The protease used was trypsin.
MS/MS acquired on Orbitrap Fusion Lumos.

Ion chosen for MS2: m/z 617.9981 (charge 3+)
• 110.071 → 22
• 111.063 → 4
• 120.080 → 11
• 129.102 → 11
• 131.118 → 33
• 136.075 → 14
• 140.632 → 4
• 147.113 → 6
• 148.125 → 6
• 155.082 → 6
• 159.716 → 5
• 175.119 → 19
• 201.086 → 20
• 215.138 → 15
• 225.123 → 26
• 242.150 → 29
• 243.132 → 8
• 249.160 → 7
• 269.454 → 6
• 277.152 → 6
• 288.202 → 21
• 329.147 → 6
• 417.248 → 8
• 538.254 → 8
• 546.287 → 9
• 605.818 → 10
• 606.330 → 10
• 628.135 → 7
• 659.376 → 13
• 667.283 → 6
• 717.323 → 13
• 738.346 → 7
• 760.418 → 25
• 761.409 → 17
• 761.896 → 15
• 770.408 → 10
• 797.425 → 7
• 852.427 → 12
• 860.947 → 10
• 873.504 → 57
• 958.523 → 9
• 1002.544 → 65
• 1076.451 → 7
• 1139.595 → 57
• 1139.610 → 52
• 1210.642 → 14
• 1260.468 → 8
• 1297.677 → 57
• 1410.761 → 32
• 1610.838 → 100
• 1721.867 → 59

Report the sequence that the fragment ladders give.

The precursor has m/z 617.9981 and charge 3+, which gives a neutral mass of 1850.972 Da.

Take water plus a proton (19.018) as the start and read the y series from the C-terminus:
y1 175.119: +156.101 = R
y2 288.202: +113.083 = L/I
y3 417.248: +129.046 = E
y4 546.287: +129.039 = E
y5 659.376: +113.089 = L/I
y6 760.418: +101.042 = T
y7 873.504: +113.086 = L/I
y8 1002.544: +129.040 = E
y9 1139.610: +137.066 = H
y10 1210.642: +71.032 = A
y11 1297.677: +87.035 = S
y12 1410.761: +113.084 = L/I
y14 1610.838: +200.077 = possibly A + E (order not shown)
Gap from the last y ion to MH+: 241.14 = possibly L/I + Q (order not shown)

Partial sequence: {241.14}{200.077}LSAHELTLEELR. L = Leu or Ile.

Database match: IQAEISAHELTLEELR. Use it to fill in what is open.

- IQ: calculated 241.143, observed 241.14
- AE: calculated 200.080, observed 200.077
Total: 1850.974 Da calculated, 1850.972 Da from the precursor.

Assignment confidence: high
Ions assigned:
m/z 110.07: immonium H
m/z 175.12: y1
m/z 201.09: internal AE
m/z 215.14: internal LT
m/z 225.12: b2-NH3
m/z 242.15: b2
m/z 243.13: internal EI
m/z 288.20: y2
m/z 329.15: internal QAE
m/z 417.25: y3
m/z 546.29: y4
m/z 605.82: y10++
m/z 659.38: y5
m/z 760.42: y6
m/z 761.41: y13-H2O++
m/z 761.90: y13-NH3++
m/z 770.41: y13++
m/z 860.95: y15-H2O++
m/z 873.50: y7
m/z 1002.54: y8
m/z 1139.61: y9
m/z 1210.64: y10
m/z 1297.68: y11
m/z 1410.76: y12
m/z 1610.84: y14
m/z 1721.87: y15-NH3